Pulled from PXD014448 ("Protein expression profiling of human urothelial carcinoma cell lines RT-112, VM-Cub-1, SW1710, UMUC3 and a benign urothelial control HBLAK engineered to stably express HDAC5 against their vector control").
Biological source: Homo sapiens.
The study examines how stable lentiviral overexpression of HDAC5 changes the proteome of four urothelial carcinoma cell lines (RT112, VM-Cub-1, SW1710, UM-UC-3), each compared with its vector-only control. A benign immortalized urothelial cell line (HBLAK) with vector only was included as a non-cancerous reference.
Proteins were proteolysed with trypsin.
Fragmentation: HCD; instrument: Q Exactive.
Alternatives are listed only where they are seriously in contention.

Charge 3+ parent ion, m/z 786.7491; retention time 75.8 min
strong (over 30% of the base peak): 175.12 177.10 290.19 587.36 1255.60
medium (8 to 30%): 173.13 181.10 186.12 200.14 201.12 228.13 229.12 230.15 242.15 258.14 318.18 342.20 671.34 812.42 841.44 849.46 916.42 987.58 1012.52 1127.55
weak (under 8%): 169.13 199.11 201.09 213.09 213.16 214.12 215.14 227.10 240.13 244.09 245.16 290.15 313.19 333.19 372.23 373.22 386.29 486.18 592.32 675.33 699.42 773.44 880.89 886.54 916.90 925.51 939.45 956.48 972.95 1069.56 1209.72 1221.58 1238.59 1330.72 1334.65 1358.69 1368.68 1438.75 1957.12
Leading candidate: VGRQELEIVIGDEHISFTTSK, probability 0.90
Modifications: none
Elemental formula: C103H168N28O35
Calculated mass: 2357.2227 Da
Mass error: +1.2 ppm
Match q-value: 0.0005
Measured neutral mass: 2357.225 Da
Fragment matches:
- b(6)-18^2, 333.19
- b(6)^2, 342.20
- b(7), 812.42
- b(8), 925.51
- b(18)^2, 1012.52
- y(11), 1221.58
- y(12), 1334.65
- b(13), 1438.75